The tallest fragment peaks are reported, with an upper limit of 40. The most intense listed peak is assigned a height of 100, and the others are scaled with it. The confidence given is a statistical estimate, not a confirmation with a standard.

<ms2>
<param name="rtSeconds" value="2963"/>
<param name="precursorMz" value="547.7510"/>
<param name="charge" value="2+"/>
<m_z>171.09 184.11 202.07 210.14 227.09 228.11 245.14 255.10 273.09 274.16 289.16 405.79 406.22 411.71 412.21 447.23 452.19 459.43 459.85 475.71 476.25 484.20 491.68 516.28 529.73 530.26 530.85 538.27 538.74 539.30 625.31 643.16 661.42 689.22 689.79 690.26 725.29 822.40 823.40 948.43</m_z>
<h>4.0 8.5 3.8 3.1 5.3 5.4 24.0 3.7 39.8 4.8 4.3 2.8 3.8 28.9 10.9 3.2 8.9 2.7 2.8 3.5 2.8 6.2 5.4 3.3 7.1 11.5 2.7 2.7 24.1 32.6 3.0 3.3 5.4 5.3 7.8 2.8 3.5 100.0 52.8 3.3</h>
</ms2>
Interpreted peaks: 822.40 y6, 823.40 y6 isotope, 273.09 b4, 411.71 y6++, 538.74 parent-H2O++, 245.14 a4, 452.19 y3, 184.11 b3-H2O, 289.16 y2, 202.07 b3, 255.10 b4-H2O, 725.29 y5, 475.71 y8++, 643.16 b7, 447.23 y7++, 625.31 b7-H2O
Call: GSGAPSWYNR, probability 95%
Mods: none
Elemental formula: C48H67N15O15
Calculated mass: 1093.4941 Da
Precursor error: -6.1 ppm
Intensity explained: 69%
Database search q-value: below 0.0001

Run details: Sample origin: Prymnesium parvum. Sample details: strain: 12B1; material: lyophilized cell pellet; extract: tryptic peptides (urea/SDS lysate). Proteins were digested with trypsin. Spectra were acquired by CID fragmentation; the instrument was Orbitrap Fusion. The fragment scans are low resolution (about ±0.5 m/z).